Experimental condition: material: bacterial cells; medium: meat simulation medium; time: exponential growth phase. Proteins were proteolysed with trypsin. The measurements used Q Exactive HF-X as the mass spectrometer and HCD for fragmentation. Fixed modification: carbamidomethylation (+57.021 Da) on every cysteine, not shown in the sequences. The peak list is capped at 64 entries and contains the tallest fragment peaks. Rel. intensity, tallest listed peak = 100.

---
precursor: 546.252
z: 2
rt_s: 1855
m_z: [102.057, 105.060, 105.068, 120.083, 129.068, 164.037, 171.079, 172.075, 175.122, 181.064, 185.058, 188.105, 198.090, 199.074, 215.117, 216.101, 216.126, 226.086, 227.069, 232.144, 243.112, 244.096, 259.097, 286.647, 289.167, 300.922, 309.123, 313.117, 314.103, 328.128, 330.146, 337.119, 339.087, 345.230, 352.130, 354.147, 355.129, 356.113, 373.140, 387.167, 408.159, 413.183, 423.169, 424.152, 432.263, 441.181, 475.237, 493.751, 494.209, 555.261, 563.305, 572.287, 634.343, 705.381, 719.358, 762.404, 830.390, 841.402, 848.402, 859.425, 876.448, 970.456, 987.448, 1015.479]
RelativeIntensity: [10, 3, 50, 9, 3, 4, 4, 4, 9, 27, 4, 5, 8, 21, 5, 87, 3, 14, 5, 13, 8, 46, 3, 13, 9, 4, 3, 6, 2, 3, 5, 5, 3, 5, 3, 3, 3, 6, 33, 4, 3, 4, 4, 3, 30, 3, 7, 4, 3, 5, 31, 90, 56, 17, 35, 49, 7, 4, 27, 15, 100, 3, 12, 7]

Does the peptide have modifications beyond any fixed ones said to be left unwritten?
No modifications to list.

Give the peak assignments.
175.122 y1 +R; 289.167 y2 +N; 475.237 y4 +GE; 572.287 y5 +P; 286.647 y5^2+; 719.358 y6 +F; 848.402 y7 +E; 244.096 b2 +NE; 373.140 b3 +E; 555.261 y5-17; 830.390 y7-18; 226.086 b2-18; 227.069 b2-17; 355.129 b3-18; 356.113 b3-17; 216.101 a2; 259.097 int. EE; 102.057 immonium E; 120.083 immonium F

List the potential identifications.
{"NEEFPGENR": "firm, 99%"}
Another precursor seems to contribute: SQNGAAMSIGR (2+), giving 232.144 y2; 330.146 b3; 345.230 y3; 387.167 b4; 432.263 y4; 563.305 y5; 634.343 y6; 705.381 y7; 762.404 y8; 876.448 y9